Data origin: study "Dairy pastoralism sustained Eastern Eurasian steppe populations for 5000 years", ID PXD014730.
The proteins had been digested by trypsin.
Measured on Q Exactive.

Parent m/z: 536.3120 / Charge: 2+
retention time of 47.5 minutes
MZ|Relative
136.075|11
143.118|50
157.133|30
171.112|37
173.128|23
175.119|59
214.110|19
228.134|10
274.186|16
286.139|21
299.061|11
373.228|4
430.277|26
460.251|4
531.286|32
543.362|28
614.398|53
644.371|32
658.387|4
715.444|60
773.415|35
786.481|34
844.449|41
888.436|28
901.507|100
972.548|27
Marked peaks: 175.119 y1 +R | 430.277 y4 +ALA | 543.362 y5 +I | 614.398 y6 +A | 715.444 y7 +T | 786.481 y8 +A | 901.507 y9 +D | 972.548 y10 +A | 171.112 b2 +VA | 286.139 b3 +D | 143.118 a2
Shortlist: {"VADATAIALAR": "50%", "VADATALALAR": "50%"}
Measured neutral mass: 1070.609 Da